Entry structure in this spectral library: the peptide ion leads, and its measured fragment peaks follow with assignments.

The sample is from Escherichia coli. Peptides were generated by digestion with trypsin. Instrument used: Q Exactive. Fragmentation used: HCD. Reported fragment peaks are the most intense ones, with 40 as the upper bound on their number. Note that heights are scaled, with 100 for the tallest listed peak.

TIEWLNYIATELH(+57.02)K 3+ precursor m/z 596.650
129.102 12 y1-18
130.065 8
132.080 5
136.076 23 Y immonium
142.122 7
143.117 9
147.112 5 y1
157.061 9
159.092 15 W immonium
167.092 6
169.133 5
175.118 4
187.107 5
187.144 100 a2
201.122 4
215.139 16 b2
228.134 14 internal LN
250.118 6 internal NY-28
270.124 8
272.175 6
278.113 5 internal NY
285.132 5
288.133 12 internal EW-28
298.118 9 internal EW-18
308.172 4 internal LH(+57.02)
316.128 9 internal EW
341.192 11 y2
344.182 4 b3
391.198 5 internal LNY
414.212 5 internal WLN
454.278 16 y3
565.302 4 y4-18
583.320 6 y4
684.368 13 y5
737.394 6 y6-18
755.403 36 y6
868.490 18 y7
1031.547 9 y8
1145.594 15 y9
1258.684 8 y10
Reliability: fairly confident

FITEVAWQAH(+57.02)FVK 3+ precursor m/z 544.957
120.081 100 F immonium
129.102 14 y1-18
130.086 8 y1-17
136.076 17
140.070 6
143.117 5
147.113 8 y1
159.077 5
159.092 13 W immonium
168.065 4
175.119 19
183.112 4
187.143 4 internal IT-28
197.128 5 y3^2
201.123 7
203.102 23 internal TE-28
215.138 4 internal IT
231.097 43 internal TE
233.164 44 a2
254.149 4
261.159 6 b2
330.165 9 internal TEV
391.194 4
522.272 4 y8^2
550.300 4
571.810 4 y9^2
577.268 4
587.333 4 y4
651.301 4
658.365 7 y5
736.359 4
768.418 4
769.401 7 y6-17
786.423 7 y6
791.402 8
798.408 5
897.435 5
972.503 14 y7
1043.540 14 y8
1142.607 6 y9
Reliability: fairly confident